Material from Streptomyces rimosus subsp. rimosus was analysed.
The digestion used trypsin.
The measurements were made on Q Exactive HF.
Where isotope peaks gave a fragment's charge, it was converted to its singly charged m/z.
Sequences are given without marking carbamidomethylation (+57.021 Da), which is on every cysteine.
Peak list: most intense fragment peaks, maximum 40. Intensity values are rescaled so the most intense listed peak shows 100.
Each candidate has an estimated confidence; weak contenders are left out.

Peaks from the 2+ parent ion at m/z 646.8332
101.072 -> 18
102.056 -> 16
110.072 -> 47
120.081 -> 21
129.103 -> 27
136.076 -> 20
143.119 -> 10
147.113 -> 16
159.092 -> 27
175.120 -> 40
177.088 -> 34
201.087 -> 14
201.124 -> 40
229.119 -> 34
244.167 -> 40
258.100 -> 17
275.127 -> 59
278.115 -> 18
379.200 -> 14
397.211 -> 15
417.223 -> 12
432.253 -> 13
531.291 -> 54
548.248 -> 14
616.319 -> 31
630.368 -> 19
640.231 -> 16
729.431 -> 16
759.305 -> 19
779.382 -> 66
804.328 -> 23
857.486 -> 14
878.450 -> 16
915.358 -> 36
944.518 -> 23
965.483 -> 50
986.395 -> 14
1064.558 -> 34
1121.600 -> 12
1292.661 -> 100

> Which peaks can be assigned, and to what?
175.120 is y1 +R | 417.223 is y4 +GAN | 616.319 is y6 +AQ | 779.382 is y7 +Y | 878.450 is y8 +V | 965.483 is y9 +S | 1064.558 is y10 +V | 229.119 is b2 +EV | 397.211 is b4-H2O | 102.056 is a1 | 201.124 is a2 | 1292.661 is parent | 101.072 is imm. Q | 136.076 is imm. Y

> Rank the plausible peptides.
1. EVVSVYAQGANR (confidence 0.99)

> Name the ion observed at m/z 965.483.
Peak m/z 965.483 -> y9: the last 9 residues (SVYAQGANR), charge 1+.

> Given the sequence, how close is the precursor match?
Since the calculated m/z is 646.8333, the error works out to -0.2 ppm.

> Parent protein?
Inositol 2-dehydrogenase (idhA, A0ABY3Z6B6), residues 184 to 195.